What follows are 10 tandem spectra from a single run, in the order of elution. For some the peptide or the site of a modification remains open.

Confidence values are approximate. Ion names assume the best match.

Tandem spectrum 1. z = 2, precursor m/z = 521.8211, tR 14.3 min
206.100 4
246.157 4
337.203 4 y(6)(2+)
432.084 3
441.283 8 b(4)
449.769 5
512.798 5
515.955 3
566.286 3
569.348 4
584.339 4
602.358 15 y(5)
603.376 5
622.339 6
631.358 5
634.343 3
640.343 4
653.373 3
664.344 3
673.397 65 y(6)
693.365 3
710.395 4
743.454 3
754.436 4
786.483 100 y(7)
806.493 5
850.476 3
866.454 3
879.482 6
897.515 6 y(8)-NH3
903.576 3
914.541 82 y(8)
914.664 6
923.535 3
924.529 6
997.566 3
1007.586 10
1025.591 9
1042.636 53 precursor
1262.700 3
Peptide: KQLAVNLTR
Match probability: 0.98
Precursor error: -1.8 ppm; Share of listed intensity explained: 71%; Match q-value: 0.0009; Taxon: Homo sapiens; Precursor neutral mass: 1041.628 Da; Residues whose order the peaks leave open: V5-R9

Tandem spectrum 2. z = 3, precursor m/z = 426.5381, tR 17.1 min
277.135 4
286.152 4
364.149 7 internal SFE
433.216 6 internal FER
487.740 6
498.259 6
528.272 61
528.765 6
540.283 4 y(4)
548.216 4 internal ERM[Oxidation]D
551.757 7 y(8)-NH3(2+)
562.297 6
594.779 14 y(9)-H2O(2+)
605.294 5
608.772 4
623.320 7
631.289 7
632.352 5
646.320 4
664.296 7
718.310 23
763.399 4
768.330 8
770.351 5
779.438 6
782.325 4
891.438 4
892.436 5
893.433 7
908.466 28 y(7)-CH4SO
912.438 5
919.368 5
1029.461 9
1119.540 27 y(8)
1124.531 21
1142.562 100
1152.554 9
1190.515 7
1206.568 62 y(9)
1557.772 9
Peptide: ASFERM[Oxidation]DHLR
Match probability: 0.85
Precursor error: -4.5 ppm; Share of listed intensity explained: 30%; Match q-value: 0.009; Taxon: Homo sapiens; Precursor neutral mass: 1276.592 Da; Residues whose order the peaks leave open: F3-M6, D7-R10

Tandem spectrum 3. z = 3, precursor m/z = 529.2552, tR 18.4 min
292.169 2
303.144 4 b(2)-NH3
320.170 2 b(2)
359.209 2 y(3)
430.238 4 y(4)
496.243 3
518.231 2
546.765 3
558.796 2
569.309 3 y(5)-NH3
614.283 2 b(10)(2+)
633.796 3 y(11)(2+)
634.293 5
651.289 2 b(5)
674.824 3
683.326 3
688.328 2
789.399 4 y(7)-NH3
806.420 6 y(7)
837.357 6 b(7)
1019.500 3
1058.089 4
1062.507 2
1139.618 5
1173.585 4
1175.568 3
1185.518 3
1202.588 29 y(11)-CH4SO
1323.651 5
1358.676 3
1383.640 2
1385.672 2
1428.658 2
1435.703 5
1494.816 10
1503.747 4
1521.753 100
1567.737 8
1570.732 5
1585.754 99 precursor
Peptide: YRPSM[Oxidation]EGYRAPSR
Match probability: 0.90
Precursor error: -1.9 ppm; Share of listed intensity explained: 46%; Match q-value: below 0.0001; Taxon: Homo sapiens; Precursor neutral mass: 1584.744 Da; Residues whose order the peaks leave open: Y1-R2, P3-M5, Y8-R9, P11-R13

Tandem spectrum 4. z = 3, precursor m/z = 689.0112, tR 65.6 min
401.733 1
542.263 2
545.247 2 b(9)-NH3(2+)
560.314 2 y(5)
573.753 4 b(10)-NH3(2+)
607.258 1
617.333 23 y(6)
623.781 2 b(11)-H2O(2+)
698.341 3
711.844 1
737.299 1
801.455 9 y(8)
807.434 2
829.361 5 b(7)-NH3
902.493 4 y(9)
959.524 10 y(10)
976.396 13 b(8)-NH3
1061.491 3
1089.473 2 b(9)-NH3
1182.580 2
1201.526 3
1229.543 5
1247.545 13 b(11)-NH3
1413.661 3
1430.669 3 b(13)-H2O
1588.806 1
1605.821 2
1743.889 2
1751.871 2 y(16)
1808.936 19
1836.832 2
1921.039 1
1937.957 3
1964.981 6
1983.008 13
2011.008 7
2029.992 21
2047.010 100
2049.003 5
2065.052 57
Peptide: QQGFDRNM[Oxidation]LGTLAGANSLR
Match probability: 0.90
Precursor error: -2.6 ppm; Share of listed intensity explained: 26%; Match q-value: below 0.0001; Taxon: Homo sapiens; Precursor neutral mass: 2064.012 Da; Residues whose order the peaks leave open: Q1-G3, F4-L9, L12-A13, A15-R19

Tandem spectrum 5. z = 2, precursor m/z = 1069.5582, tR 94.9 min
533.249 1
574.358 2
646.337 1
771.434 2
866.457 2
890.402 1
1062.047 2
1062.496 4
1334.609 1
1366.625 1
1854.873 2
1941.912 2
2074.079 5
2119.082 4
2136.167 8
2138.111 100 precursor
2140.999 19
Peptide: YVNKDM[Oxidation]SIQELAVLVSGQK
Match probability: 0.60
Precursor neutral mass: 2137.102 Da

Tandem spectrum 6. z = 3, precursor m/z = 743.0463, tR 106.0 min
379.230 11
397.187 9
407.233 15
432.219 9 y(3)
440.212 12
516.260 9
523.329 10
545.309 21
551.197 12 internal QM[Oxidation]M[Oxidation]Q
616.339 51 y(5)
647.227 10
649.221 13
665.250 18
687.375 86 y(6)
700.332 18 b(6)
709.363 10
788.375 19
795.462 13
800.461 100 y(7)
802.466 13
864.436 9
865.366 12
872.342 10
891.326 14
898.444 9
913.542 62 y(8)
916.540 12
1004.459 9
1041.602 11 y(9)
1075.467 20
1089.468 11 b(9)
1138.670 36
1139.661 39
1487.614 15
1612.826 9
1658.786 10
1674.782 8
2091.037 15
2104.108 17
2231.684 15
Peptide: [Gln->pyro-Glu]-QLTVQM[Oxidation]M[Oxidation]QNPQILAALQER
Match probability: 0.99
Precursor error: +1.5 ppm; Share of listed intensity explained: 45%; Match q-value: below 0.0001; Taxon: Homo sapiens; Precursor neutral mass: 2226.117 Da; Residues whose order the peaks leave open: Q1-M6, M7-N9, A15-L16, Q17-R19

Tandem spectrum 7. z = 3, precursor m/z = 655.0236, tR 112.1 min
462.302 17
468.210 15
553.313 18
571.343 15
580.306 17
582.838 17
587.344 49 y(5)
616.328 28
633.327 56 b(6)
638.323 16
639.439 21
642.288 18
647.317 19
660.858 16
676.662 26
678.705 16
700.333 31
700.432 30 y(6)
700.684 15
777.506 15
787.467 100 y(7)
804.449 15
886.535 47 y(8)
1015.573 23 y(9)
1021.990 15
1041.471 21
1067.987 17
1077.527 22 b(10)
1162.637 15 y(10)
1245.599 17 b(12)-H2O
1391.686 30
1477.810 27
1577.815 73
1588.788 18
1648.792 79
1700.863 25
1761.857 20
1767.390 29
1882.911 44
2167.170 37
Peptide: TILGTM[Oxidation]PAFEVSLQALQK
Match probability: 0.90
Precursor error: -0.3 ppm; Share of listed intensity explained: 32%; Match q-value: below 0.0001; Taxon: Homo sapiens; Precursor neutral mass: 1962.049 Da; Residues whose order the peaks leave open: T1-M6, P7-A8, Q14-K18

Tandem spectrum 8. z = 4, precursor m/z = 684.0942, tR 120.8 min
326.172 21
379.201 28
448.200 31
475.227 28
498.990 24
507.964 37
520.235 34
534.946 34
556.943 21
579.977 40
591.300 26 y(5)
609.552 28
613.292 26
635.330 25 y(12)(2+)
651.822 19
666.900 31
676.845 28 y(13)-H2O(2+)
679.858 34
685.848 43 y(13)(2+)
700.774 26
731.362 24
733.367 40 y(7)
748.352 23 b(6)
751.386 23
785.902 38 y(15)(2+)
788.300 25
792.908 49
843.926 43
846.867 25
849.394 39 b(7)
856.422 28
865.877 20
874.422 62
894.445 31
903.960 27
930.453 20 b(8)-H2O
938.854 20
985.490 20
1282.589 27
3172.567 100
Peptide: M[Oxidation]KEITETVTNTVTNAITHAAESLDK
Match probability: 0.90
Precursor error: -2.2 ppm; Share of listed intensity explained: 22%; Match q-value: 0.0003; Taxon: Homo sapiens; Precursor neutral mass: 2732.348 Da; Residues whose order the peaks leave open: M1-E6, V8-N10, T11-V12, N14-H18, E21-K25

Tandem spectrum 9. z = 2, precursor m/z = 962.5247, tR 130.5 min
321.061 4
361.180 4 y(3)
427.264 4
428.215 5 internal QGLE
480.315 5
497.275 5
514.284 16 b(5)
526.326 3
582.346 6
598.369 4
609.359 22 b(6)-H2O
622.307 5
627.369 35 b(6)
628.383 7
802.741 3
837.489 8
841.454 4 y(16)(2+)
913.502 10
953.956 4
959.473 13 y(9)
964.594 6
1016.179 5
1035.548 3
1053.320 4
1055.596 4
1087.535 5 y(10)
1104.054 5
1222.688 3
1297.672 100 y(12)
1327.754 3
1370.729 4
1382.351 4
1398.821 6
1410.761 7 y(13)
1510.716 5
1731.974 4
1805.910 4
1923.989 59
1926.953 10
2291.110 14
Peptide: LETVALPLQGLEDLAADR
Match probability: 0.90
Precursor error: +1.8 ppm; Share of listed intensity explained: 50%; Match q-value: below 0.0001; Taxon: Homo sapiens; Precursor neutral mass: 1923.035 Da; Residues whose order the peaks leave open: L1-E2, T3-A5, P7-L8, G10-A15, A16-R18

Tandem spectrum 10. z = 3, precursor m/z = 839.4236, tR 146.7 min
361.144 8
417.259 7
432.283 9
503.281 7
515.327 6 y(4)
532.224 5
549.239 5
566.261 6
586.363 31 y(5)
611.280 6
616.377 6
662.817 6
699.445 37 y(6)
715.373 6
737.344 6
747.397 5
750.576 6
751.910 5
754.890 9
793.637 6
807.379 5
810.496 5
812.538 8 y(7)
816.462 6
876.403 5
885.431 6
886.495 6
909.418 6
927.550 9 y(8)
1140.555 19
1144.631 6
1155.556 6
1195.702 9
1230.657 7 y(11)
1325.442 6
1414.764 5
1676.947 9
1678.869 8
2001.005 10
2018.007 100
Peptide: TSGYGVSLFSSSISSEDILAVLQR
Match probability: 0.90
Precursor error: -12.6 ppm; Share of listed intensity explained: 23%; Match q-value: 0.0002; Taxon: Homo sapiens; Precursor neutral mass: 2515.249 Da; Residues whose order the peaks leave open: T1-I13, S14-E16, V21-R24

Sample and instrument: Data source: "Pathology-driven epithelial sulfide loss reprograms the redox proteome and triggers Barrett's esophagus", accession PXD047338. In terms of species, the sample is from Homo sapiens. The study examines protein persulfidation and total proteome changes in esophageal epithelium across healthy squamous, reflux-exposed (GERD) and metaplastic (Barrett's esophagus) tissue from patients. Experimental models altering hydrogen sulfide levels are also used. The sample: material: esophageal biopsy. Proteins were proteolysed with trypsin. Run on timsTOF Pro 2.